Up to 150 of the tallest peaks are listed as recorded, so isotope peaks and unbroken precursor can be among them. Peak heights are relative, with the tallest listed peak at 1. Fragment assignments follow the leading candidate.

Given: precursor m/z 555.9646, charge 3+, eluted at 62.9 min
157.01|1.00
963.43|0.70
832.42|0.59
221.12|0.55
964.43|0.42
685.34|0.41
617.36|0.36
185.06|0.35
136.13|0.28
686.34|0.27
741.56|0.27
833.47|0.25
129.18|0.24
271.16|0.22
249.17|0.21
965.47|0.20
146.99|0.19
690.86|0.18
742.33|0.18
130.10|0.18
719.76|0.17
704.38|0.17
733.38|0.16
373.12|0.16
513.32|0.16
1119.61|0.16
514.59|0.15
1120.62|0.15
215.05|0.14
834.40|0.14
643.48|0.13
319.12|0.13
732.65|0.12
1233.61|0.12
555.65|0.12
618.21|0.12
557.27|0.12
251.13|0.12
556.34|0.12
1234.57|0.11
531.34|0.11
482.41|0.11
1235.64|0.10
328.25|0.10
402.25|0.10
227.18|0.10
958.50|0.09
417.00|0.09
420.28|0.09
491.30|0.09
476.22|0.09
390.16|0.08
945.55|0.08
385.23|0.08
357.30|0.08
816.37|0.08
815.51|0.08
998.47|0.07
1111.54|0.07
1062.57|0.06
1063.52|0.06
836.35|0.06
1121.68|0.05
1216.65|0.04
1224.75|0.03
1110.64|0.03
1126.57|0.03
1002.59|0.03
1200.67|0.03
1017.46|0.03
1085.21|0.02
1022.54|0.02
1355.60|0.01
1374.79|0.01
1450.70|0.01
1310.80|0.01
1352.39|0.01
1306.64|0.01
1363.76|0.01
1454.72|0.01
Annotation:
m/z 146.99: y1
m/z 357.30: y3
m/z 513.32: y4
m/z 685.34: y6
m/z 832.42: y7
m/z 417.00: y7++
m/z 963.43: y8
m/z 1062.57: y9
m/z 1119.61: y10
m/z 1233.61: y11
m/z 617.36: y11++
m/z 690.86: y12++
m/z 741.56: y13++
m/z 185.06: b2
m/z 491.30: b9++
m/z 1216.65: y11-NH3
m/z 816.37: b8-H2O
m/z 157.01: a2
m/z 482.41: y8++ or b9-H2O++
m/z 833.47: y7 isotope
m/z 964.43: y8 isotope
m/z 1234.57: y11 isotope
Putative peptide: ALTFNGVMFGDRPLK - 99%
Calculated monoisotopic mass: 1664.8708 Da
Bond coverage: 11 of 14
Neutral mass: 1664.872 Da
Stretches of unproven order: A1-L2, G10-D11, P13-L14

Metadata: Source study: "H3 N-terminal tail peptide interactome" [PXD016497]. The sample derives from Xenopus laevis. Sample conditions: material: egg extract; extract: biotinylated H3.3 N-terminal tail peptide pull-down, streptavidin beads. Proteins were digested with trypsin. Measured on Orbitrap Fusion (HCD). MS2 resolution: low (0.5 m/z tolerance).